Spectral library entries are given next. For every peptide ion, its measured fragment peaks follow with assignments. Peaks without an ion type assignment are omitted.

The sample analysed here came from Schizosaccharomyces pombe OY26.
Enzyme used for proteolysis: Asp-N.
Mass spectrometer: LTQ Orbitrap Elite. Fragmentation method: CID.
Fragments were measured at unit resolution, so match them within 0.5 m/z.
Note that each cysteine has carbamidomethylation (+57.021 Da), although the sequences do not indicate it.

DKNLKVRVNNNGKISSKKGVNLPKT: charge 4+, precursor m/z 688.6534
591.4 8 b10 2+
633.0 19 b17 3+
653.4 8 y6-H2O
728.4 12 y7
741.1 12 b13 2+
797.7 61 b14 2+
798.9 16 y22 3+
803.5 100 b22 3+
837.3 51 y23 3+ or b7-NH3
856.4 11 y8
948.5 14 b17 2+
Certainty: very strong

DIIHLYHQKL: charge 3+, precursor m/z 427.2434
201.1 25 a2
229.1 6 b2
461.3 9 b4-H2O or y7-NH3 2+
470.0 30 y7 2+
525.3 3 y4
526.6 100 y8 2+
688.4 3 y5
801.5 5 y6
802.4 3 y6 isotope
Certainty: very strong

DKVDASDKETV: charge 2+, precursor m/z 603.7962
218.9 17 y2
226.0 36 b2-H2O
244.0 21 b2
325.0 23 b3-H2O
343.1 44 b3
458.2 38 b4
476.4 29 y4
477.5 11 y4 isotope
529.3 20 b5
545.3 88 b10 2+
616.2 15 b6
678.2 30 y6
679.4 16 y6 isotope
731.4 33 b7
749.4 43 y7
750.5 14 y7 isotope
859.4 17 b8
860.4 9 b8 isotope
864.2 100 y8
865.4 36 y8 isotope
945.4 14 y9-H2O
946.5 9 y9-H2O isotope
963.4 72 y9
964.4 35 y9 isotope
970.4 21 b9-H2O
988.4 19 b9
Certainty: very strong